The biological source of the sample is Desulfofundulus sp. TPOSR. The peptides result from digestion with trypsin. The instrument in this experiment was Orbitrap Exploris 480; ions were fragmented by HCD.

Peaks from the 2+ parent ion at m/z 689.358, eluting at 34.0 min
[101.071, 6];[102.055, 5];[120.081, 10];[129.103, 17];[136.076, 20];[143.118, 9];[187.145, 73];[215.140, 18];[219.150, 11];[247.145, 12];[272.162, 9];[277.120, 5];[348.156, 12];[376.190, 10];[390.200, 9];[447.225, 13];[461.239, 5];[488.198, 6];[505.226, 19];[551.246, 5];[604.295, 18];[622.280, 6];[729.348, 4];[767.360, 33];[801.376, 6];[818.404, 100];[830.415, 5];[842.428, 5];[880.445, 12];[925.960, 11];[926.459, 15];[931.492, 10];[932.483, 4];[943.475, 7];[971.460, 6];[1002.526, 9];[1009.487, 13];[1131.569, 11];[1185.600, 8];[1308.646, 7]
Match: VFEALPVAGGMMR (0.99)
Mods: none
Chemical formula: C61H100N16O16S2
Calculated monoisotopic mass: 1376.6945 Da
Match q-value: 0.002
Measured neutral mass: 1376.701 Da
Order not shown by the fragments: V1-F2, P6-V7, G9-R13
Matched peaks: {"102.055": "immonium E", "120.081": "immonium F", "219.150": "a2", "247.145": "b2", "348.156": "int. FEA", "376.190": "b3", "447.225": "b4", "461.239": "int. FEAL", "551.246": "y5", "622.280": "y6", "801.376": "y8-NH3", "818.404": "y8", "931.492": "y9", "1002.526": "y10", "1131.569": "y11"}